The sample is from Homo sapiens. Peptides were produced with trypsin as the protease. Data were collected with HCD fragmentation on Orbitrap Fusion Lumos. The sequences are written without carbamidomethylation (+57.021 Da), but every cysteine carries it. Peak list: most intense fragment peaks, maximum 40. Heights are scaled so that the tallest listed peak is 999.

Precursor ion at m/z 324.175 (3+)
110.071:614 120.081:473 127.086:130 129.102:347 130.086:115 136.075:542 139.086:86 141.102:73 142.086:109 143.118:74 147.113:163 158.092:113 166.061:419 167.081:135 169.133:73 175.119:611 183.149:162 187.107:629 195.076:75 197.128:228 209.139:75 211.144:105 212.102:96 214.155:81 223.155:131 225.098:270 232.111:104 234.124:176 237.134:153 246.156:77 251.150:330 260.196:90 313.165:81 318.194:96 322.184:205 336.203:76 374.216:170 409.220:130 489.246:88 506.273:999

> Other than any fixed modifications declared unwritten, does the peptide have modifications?
Nope.

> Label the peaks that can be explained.
175.119	y1
246.156	y2
409.220	y3
506.273	y4
158.092	y1-NH3
489.246	y4-NH3
187.107	a2
223.155	int. IH-CO
251.150	int. IH
110.071	imm. H
136.075	imm. Y

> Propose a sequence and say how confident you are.
- DVIHPYAR (confidence 0.95)

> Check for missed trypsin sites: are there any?
No missed sites.

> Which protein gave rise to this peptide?
Metalloreductase STEAP2 (STEAP2, Q8NFT2), residues 234 to 241.

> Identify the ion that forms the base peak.
The peak at m/z 506.273 belongs to y4, i.e. the last 4 residues (PYAR), charge 1+.